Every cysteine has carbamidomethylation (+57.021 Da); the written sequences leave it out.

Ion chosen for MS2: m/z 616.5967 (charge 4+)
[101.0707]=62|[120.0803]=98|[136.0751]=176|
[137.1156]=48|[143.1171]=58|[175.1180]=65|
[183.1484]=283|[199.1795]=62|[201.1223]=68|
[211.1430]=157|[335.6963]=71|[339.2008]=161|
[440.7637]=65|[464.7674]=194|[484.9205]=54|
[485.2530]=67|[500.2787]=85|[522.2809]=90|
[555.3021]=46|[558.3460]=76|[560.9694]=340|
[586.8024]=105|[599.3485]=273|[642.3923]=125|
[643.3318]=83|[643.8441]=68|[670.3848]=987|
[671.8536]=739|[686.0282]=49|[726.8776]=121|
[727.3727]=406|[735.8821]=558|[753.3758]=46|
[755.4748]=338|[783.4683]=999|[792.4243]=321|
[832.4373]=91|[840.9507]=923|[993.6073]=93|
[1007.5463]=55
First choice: RLETVALPLQGLEDLAADRINR
Confidence: 0.99
Protein: Microtubule-actin cross-linking factor 1, isoforms 1/2/3/4/5 (MACF1, Q9UPN3); Neutral mass: 2462.358 Da; Residues the ladder does not order: R1-T4, G11-L12, L15-D18, R19-N21
Labelled peaks:
b7 783.47
b6 670.38
y15²⁺ 840.95
y12²⁺ 671.85
y13²⁺ 735.88
y15³⁺ 560.97
a7 755.47
y14²⁺ 792.42
internal LP-CO 183.15
b5 599.35
y8²⁺ 464.77
internal PLQ 339.20
internal LP 211.14
a6 642.39
y13-H2O²⁺ 726.88
y10²⁺ 586.80
b9 993.61
y15-NH3²⁺ 832.44
y9²⁺ 522.28
b4 500.28
y4 558.35
b6²⁺ 335.70
internal TV 201.12
y1 175.12
b8²⁺ 440.76
Q immonium 101.07

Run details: The sample is from Homo sapiens. Conditions of this sample: extract: whole proteome; method: triplex SILAC (light/medium/heavy), basic reversed-phase fractionation, Q Exactive; silac mix: light lenalidomide 1 uM, medium lenalidomide 10 uM, heavy DMSO; fraction: 18. The digestion used trypsin. The fragmentation method was HCD.